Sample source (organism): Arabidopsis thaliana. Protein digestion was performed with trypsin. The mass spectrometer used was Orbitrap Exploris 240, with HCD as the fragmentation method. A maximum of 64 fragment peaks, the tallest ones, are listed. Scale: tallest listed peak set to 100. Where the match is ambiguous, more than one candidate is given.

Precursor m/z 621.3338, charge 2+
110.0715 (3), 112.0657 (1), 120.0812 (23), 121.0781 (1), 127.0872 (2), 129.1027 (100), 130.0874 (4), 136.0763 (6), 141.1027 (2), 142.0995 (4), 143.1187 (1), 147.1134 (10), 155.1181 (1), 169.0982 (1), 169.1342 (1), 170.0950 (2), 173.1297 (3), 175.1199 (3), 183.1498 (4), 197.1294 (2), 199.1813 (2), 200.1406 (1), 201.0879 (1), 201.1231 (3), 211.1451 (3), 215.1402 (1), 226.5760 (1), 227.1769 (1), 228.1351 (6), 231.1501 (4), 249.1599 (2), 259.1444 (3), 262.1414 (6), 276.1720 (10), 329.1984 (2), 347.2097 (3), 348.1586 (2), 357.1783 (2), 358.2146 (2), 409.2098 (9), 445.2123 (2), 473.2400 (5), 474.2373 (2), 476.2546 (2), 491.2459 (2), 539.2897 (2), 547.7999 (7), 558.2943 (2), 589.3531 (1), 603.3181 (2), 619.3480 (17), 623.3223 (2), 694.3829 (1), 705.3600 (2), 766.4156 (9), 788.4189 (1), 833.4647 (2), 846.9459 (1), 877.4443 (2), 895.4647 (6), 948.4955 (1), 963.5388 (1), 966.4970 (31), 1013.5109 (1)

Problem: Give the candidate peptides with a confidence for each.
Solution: {"FKAEFPIFDK": 0.99}

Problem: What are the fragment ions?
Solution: 120.0812 (immonium F), 129.1027 (y_1-H2O), 130.0874 (y_1-NH3), 147.1134 (y_1), 183.1498 (int(PI-CO)), 200.1406 (int(KA)), 201.0879 (int(AE)), 211.1451 (int(PI)), 259.1444 (b_2-NH3), 262.1414 (y_2), 276.1720 (b_2), 329.1984 (b_3-H2O), 347.2097 (b_3), 348.1586 (int(AEF)), 358.2146 (int(FPI)), 409.2098 (y_3), 445.2123 (int(AEFP)), 473.2400 (int(PIFD)), 476.2546 (b_4), 539.2897 (y_9-NH3²⁺), 547.7999 (y_9²⁺), 619.3480 (y_5), 623.3223 (b_5), 766.4156 (y_6), 833.4647 (b_7), 877.4443 (y_7-H2O), 895.4647 (y_7), 948.4955 (y_8-H2O), 966.4970 (y_8)

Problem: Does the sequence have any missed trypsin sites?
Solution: 1: after K2.